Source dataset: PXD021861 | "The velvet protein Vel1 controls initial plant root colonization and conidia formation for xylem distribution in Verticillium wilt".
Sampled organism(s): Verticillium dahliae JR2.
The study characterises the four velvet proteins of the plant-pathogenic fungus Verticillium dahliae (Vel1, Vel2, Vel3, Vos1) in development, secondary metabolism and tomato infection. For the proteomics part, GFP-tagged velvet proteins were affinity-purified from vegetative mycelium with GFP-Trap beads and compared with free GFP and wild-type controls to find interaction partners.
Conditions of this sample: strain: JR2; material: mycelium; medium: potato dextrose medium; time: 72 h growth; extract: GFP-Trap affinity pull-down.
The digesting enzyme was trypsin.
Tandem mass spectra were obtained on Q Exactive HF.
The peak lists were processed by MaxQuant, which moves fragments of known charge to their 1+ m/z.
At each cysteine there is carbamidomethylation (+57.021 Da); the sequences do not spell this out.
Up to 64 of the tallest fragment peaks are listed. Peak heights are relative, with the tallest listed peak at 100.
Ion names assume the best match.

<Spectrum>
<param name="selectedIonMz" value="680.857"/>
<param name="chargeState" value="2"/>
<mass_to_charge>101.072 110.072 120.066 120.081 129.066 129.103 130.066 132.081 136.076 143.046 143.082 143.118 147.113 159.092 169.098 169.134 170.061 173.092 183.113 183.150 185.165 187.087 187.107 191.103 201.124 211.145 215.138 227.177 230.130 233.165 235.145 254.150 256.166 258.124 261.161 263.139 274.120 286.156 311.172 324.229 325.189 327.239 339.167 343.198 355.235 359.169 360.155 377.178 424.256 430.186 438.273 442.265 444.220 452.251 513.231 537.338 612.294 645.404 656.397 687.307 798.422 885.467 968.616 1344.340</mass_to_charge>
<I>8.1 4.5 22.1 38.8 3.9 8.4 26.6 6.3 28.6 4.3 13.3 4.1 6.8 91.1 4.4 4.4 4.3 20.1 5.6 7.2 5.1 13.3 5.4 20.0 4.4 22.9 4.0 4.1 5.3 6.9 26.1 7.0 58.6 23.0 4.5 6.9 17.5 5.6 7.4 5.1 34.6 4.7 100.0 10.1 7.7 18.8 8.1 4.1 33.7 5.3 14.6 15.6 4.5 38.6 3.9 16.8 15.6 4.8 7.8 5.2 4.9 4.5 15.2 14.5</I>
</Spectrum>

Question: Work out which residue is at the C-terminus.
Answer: T, threonine.

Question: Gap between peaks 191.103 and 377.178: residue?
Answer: Between the peaks lies a gap of 186.075, matching tryptophan (W), for which the residue mass is 186.079.

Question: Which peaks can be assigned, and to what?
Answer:
mz,ion
159.092,immonium W
256.166,b3
424.256,b5-H2O
120.066,y1
173.092,y2-H2O
191.103,y2
359.169,y3-H2O
537.338,b6-H2O
442.265,b5
143.082,b2
355.235,b4
327.239,a4
885.467,b10
377.178,y3

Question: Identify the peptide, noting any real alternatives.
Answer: AAIVSIAGDSVWAT (confidence 0.99)

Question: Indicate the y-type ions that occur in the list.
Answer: y1, y2 and y3.

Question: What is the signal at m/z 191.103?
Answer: For m/z 191.103, the assignment is y2: the last 2 residues (AT), charge 1+.

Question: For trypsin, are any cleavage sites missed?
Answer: None were missed.

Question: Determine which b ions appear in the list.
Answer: b2, b3, b4, b5 and b10.